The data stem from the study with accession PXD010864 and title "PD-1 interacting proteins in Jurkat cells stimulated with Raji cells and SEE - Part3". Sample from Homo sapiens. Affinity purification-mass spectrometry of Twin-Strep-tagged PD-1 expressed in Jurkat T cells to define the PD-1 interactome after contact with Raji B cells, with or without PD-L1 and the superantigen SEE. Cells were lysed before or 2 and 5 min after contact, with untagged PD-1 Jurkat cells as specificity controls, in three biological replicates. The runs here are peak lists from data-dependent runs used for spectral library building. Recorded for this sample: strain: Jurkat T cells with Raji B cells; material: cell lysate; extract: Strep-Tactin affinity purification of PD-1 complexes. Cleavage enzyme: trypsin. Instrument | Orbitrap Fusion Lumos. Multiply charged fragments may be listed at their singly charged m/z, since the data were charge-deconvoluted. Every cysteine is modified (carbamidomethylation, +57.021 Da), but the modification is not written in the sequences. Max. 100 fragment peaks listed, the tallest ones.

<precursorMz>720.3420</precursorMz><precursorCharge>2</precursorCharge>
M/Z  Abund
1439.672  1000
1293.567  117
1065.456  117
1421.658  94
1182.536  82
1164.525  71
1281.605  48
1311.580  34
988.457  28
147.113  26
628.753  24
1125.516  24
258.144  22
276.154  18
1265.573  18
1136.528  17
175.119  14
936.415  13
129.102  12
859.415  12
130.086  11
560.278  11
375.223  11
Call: SAVGHEYVAEVEK plus a sodium ion in place of a proton (+21.982 Da), site not determined - fairly high
Measured neutral mass: 1438.669 Da
Fragment annotation: 129.10 is y1-18 | 130.09 is y1-17 | 147.11 is y1 | 258.14 is b3 | 276.15 is y2 | 375.22 is y3 | 859.42 is y7 | 988.46 is y8 | 1065.46 is b10 | 1125.52 is y9 | 1136.53 is a11 | 1164.53 is b11 | 1182.54 is y10 | 1265.57 is a12 | 1281.61 is y11 | 1293.57 is b12 | 1439.67 is parent